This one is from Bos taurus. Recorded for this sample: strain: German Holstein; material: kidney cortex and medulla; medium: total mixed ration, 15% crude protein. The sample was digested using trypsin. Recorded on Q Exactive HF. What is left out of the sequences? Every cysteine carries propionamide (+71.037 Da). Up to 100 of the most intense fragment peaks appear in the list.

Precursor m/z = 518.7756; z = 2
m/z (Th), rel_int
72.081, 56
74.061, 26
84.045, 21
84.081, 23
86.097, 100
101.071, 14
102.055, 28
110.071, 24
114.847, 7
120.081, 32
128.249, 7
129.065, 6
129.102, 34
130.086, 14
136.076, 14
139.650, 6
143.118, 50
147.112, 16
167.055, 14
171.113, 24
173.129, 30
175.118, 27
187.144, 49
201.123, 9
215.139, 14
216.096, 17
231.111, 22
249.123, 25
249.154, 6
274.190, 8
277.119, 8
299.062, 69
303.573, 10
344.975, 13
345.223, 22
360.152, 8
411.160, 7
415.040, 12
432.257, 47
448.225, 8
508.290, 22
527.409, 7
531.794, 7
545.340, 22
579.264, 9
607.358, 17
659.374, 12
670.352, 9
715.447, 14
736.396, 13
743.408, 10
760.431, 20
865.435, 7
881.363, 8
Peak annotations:
175.118  y1
345.223  y3
432.257  y4
545.340  y5
760.431  y7
277.119  b2
743.408  y7-NH3
360.152  b3-H2O
102.055  a1
249.123  a2
74.061  imm T
84.045  imm E-H2O
86.097  imm L/I
120.081  imm F
Interpretation: EFTNLSGIR
Conf.: 99%
Elemental formula: C45H73N13O15 | Error: +1.7 ppm | Explained intensity: 36% | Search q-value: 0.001 | Measured neutral mass: 1035.537 Da | Residues whose order the peaks leave open: E1-F2, T3-N4, G7-I8
Probably mixed in: GIEEVGIYR/2 at m/z 518.28, with b2 171.113, y4 508.290, y5 607.358, y6 736.396, y7 865.435